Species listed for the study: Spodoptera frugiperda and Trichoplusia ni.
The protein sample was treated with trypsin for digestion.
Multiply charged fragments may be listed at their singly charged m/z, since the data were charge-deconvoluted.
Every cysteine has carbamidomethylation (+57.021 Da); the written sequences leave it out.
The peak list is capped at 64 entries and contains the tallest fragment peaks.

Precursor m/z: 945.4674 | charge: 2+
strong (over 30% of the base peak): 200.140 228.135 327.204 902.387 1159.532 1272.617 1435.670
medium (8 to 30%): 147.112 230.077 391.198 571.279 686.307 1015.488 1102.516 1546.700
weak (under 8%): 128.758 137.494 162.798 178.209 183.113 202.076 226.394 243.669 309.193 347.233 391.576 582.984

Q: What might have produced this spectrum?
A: NIVQYLGSISEDNYFK, 99%

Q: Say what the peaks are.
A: 147.112 y1, 200.140 a2, 228.135 b2, 230.077 internal DN, 309.193 b3-18, 327.204 b3, 391.198 internal VQY, 571.279 y4, 686.307 y5, 902.387 y7, 1015.488 y8, 1102.516 y9, 1159.532 y10, 1272.617 y11, 1435.670 y12, 1546.700 y13-17

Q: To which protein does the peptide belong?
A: mitogen-activated protein kinase kinase kinase (LOC118265171, A0A9R0EH34, Spodoptera frugiperda), residues 682 to 697 (other genes whose proteins hold it: 2).

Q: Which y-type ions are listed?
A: y1, y4, y5, y7, y8, y9, y10, y11 and y12.

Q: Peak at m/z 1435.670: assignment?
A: The ion at m/z 1435.670 is y12, corresponding to the last 12 residues (YLGSISEDNYFK), charge 1+.